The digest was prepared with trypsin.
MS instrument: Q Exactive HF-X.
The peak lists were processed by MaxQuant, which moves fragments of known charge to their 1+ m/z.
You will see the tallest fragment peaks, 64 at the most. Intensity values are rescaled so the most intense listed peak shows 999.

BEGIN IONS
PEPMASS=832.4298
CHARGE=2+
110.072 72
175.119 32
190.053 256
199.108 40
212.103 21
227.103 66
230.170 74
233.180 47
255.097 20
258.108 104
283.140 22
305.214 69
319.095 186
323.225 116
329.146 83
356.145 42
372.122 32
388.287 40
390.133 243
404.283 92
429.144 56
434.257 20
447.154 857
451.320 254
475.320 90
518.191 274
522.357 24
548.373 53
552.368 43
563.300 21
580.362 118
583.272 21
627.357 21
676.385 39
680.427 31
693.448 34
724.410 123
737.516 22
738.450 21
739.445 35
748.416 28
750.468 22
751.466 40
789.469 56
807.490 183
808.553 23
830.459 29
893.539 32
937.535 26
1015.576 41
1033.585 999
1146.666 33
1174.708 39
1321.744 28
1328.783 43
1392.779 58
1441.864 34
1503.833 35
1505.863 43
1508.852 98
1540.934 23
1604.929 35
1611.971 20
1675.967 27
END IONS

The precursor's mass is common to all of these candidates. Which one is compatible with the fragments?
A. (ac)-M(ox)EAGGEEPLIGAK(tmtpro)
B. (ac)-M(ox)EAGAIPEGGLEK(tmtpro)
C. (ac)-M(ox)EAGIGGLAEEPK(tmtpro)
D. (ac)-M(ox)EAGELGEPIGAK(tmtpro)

Answer: B
Matches among the b and y ions: 6 for A, 12 for B, 6 for C and 6 for D.

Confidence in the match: firm, 99%
Ion assignments: 451.320: y1, 580.362: y2, 693.448: y3, 750.468: y4, 807.490: y5, 1033.585: y7, 1146.666: y8, 190.053: b1, 319.095: b2, 390.133: b3, 447.154: b4, 518.191: b5, 1015.576: y7-H2O, 255.097: b2-CH4SO, 372.122: b3-H2O, 429.144: b4-H2O, 199.108: PE-CO internal, 227.103: PE internal, 258.108: EAG internal, 329.146: EAGA internal, 583.272: PEGGLE internal, 305.214: intact tag